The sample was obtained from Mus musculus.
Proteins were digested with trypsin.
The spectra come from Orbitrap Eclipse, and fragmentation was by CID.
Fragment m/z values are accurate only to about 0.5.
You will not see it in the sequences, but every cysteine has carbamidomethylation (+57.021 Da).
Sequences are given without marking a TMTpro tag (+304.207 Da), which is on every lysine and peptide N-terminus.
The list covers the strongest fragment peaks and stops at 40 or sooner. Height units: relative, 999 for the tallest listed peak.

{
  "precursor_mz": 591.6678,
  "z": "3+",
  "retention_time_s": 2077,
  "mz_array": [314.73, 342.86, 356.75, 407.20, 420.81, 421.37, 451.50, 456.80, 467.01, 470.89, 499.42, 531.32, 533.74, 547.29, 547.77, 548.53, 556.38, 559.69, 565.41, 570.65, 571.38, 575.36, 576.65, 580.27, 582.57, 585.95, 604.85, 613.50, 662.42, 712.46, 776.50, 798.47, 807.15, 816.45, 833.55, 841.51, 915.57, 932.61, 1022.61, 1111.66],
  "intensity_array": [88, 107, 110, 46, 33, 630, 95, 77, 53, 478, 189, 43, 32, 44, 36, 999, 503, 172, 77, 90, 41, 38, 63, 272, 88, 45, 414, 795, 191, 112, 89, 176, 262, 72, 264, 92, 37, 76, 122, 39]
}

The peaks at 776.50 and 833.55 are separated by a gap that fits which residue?
The match is glycine (G): gap 57.05, residue mass 57.02.

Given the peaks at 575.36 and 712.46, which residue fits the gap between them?
The spacing of 137.10 matches histidine (H), whose residue mass is 137.06.

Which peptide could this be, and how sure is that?
VNGHEVGNNPK 0.99

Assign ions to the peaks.
356.75	b(4)++
421.37	b(5)++
451.50	y(1) or y(10)-H2O+++
467.01	y(6)++
470.89	b(6)++
499.42	b(7)++
548.53	y(2)
556.38	b(8)++
575.36	b(3)
585.95	parent-H2O+++
613.50	b(9)++
712.46	b(4)
776.50	y(4)
816.45	y(5)-NH3
833.55	y(5)
841.51	b(5)
915.57	y(6)-NH3
932.61	y(6)
1111.66	b(8)

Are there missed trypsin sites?
No site was missed.